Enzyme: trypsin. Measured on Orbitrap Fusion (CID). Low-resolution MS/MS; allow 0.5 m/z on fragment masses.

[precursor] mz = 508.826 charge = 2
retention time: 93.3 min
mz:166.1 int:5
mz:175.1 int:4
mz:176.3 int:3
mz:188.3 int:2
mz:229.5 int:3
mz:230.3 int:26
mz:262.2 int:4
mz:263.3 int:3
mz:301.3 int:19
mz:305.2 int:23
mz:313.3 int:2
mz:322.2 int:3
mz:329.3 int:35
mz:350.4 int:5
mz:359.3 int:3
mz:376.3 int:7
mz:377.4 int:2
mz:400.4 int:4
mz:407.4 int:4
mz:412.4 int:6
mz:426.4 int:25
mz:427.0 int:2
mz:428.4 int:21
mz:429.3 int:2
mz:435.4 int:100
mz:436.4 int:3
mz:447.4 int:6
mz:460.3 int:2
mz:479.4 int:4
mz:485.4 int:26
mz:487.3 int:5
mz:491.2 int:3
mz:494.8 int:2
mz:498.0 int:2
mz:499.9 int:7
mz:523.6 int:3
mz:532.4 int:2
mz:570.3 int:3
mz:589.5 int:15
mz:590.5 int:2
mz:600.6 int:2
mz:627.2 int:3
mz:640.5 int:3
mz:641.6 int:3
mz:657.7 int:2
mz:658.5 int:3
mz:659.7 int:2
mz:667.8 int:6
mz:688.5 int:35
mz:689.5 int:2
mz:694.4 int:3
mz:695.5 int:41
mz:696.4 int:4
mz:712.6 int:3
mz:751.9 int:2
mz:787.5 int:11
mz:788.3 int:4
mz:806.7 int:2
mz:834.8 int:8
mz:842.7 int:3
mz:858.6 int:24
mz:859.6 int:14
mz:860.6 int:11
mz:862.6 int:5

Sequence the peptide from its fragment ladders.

Precursor m/z 508.826 at 2+ works out to 1015.637 Da neutral mass.

y series (read from the C-terminus; start 19.018, water plus a proton):
y1 166.1: +147.1 = F
y2 322.2: +156.1 = R
y3 435.4: +113.2 = L/I
y5 589.5: +154.1 = possibly G + P
y6 688.5: +99.0 = V
Intact peptide (MH+) less the final y ion: 328.1 = V with the terminal +229.16

b series, N-terminal end first, starting from the mass of a proton (1.007):
b1 329.3: +328.3 = V with the terminal +229.16
b2 428.4: +99.1 = V
b3 485.4: +57.0 = G
b5 695.5: +210.1 = possibly L/I + P
MH+ - H2O - last b ion: 303.1 = possibly F + R, or M(+15.99) + R

b 485.4 plus y 435.4 differs from the neutral mass plus two protons by 96.9 = P

Peptide matched to the spectrum: [TMT6plex]-VVGPIRF, computed mass 1015.638 Da. The mass differences alone cannot distinguish L from I.

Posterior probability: 99%
Identified fragments: 435.4 -> y(3); 695.5 -> b(5); 329.3 -> b(1); 688.5 -> y(6); 485.4 -> b(3); 426.4 -> b(6) 2+; 305.2 -> y(2)-NH3; 428.4 -> b(2); 301.3 -> a(1); 589.5 -> y(5); 499.9 -> precursor-H2O 2+; 166.1 -> y(1); 400.4 -> a(2); 696.4 -> b(5) 13C; 322.2 -> y(2); 436.4 -> y(3) 13C; 590.5 -> y(5) 13C; 689.5 -> y(6) 13C; 429.3 -> b(2) 13C